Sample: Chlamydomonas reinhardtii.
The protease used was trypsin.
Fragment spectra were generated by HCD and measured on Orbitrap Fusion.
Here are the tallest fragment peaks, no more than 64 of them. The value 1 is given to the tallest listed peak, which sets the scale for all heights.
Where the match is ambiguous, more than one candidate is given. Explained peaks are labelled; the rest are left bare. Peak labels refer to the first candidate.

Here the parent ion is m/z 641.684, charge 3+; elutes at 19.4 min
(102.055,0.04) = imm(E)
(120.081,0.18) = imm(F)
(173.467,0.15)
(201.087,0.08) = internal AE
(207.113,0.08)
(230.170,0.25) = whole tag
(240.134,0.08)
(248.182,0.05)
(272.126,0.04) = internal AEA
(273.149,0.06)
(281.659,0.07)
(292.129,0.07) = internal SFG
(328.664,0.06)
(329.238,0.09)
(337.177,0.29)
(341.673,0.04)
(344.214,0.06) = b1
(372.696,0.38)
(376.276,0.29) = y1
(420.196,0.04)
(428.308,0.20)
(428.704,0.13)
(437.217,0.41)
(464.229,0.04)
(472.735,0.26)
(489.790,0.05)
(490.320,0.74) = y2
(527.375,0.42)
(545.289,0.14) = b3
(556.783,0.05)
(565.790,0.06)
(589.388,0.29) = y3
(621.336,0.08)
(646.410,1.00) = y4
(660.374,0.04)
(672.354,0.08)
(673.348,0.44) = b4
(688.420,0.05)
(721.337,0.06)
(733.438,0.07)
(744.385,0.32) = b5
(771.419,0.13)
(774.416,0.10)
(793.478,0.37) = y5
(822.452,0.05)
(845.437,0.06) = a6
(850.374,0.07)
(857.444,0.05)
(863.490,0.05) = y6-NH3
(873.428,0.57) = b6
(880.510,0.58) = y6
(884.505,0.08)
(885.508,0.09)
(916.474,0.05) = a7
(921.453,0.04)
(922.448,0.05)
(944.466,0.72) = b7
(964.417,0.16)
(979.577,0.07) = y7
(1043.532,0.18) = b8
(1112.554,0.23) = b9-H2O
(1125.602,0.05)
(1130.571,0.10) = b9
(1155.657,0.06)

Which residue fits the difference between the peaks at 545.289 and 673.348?
A gap of 128.059 fits glutamine (Q), residue mass 128.059.

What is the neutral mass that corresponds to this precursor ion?
Subtract 1.00728 from the m/z and multiply the result by 3: 1922.030 Da.

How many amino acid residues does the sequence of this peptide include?
14 residues long.

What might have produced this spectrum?
[+229.1629]-NSNQAEAVSFGVNK[+229.1629]
Probability correct: 99%

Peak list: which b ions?
b1, b3, b4, b5, b6, b7, b8 and b9.

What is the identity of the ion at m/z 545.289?
The signal at m/z 545.289 is annotated b3: the first 3 residues (NSN), charge 1+.